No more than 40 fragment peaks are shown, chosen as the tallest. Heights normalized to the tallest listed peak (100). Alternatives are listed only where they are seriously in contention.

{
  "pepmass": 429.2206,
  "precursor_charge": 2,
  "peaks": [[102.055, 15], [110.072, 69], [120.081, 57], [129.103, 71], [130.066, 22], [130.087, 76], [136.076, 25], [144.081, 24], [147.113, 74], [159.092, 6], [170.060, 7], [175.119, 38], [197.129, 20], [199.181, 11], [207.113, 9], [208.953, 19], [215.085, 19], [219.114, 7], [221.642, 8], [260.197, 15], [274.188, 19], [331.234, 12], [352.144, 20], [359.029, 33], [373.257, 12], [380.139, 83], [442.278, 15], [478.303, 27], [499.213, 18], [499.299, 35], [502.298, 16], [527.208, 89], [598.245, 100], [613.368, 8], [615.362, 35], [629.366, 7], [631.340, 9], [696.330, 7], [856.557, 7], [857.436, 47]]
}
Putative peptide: C[+39.9949]VHFAIK [75%]; alternatively other [25%]
Observed mass: 856.427 Da
Explained peaks:
110.072 immonium H
120.081 immonium F
129.103 y1-18
130.087 y1-17
147.113 y1
215.085 a2
219.114 int. FA
260.197 y2
331.234 y3
352.144 a3
380.139 b3
478.303 y4
499.213 a4
527.208 b4
598.245 b5
615.362 y5
857.436 prec

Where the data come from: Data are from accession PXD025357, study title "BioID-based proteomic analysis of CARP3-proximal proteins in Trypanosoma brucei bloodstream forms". Source organism: Trypanosoma brucei. Experimental condition: material: cells; time: bloodstream form. The digest was prepared with trypsin. Instrument for these spectra: Q Exactive. Where isotope peaks gave a fragment's charge, it was converted to its singly charged m/z.